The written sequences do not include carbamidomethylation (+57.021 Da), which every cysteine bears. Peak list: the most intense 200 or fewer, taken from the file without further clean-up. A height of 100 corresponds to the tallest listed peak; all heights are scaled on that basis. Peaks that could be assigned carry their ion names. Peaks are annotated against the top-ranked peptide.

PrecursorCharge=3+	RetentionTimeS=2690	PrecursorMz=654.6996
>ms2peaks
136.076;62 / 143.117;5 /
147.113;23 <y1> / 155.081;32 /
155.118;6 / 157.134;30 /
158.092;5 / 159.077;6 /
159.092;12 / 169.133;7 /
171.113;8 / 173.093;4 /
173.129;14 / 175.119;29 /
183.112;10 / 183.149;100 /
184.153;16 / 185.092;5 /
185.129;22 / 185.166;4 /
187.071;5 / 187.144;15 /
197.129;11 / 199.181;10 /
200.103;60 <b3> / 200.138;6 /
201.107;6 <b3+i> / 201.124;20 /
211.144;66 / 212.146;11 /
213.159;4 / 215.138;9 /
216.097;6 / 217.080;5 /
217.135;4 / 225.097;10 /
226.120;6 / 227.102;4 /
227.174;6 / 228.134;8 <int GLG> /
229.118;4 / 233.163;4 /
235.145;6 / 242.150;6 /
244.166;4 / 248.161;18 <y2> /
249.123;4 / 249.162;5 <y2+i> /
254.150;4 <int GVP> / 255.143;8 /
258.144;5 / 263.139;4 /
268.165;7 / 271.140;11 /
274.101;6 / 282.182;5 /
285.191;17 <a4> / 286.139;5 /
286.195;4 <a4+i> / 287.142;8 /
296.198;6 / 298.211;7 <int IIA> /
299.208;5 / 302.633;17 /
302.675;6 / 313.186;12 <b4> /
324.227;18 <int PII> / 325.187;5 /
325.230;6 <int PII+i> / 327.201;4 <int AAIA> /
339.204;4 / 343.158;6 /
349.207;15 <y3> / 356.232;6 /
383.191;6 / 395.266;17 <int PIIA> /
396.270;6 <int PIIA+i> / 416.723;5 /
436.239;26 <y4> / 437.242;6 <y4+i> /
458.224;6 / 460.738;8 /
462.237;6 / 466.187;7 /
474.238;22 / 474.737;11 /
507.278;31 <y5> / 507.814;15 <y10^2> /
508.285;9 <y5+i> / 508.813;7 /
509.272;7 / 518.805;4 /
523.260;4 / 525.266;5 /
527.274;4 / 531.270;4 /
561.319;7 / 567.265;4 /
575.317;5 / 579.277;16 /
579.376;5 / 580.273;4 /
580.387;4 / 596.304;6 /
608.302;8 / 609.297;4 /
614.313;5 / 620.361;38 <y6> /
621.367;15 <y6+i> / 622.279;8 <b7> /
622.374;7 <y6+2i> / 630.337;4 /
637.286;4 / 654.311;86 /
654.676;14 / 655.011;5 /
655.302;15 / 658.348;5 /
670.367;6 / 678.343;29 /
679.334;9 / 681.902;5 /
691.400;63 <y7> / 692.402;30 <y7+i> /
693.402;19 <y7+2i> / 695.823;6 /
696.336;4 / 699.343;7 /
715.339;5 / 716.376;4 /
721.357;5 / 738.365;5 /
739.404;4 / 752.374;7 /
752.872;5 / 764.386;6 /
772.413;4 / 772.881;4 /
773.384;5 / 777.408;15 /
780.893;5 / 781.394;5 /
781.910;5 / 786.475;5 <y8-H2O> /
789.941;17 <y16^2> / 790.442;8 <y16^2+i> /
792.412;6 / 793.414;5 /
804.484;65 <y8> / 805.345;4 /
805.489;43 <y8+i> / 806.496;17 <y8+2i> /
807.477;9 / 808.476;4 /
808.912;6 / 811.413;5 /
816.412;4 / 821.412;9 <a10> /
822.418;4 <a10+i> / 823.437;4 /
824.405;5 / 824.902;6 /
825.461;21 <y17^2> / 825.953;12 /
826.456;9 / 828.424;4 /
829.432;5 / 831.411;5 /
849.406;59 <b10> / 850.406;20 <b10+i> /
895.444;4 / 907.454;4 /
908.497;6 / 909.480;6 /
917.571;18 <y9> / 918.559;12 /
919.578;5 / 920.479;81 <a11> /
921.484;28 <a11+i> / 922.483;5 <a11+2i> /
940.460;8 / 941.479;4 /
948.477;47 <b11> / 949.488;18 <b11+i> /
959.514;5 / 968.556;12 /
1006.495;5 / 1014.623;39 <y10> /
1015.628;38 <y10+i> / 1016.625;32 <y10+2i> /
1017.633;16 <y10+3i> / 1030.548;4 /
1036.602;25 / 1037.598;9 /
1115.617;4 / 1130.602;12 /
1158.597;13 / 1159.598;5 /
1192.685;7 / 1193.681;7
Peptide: GAAIATDGLGVPIIALASTTK and a sodium ion in place of a proton (+21.982 Da), position not fixed by the fragments [highly likely]
Protein match: Acetyl coenzyme A hydrolase transferase (EmuJ_001087900, A0A068YM40)
Protein positions: 376-396
Organism: Echinococcus multilocularis
Precursor neutral mass: 1961.077 Da

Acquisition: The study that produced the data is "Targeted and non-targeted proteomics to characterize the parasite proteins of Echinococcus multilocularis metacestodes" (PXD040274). Organism(s): Echinococcus multilocularis. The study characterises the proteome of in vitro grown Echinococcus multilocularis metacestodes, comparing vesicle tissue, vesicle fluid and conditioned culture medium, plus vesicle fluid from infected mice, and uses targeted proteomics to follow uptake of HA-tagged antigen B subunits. Sample conditions: material: metacestode vesicle tissue; method: nanoLC C18, Q Exactive, data-dependent label-free. Proteins were proteolysed with trypsin. The data were collected using HCD fragmentation.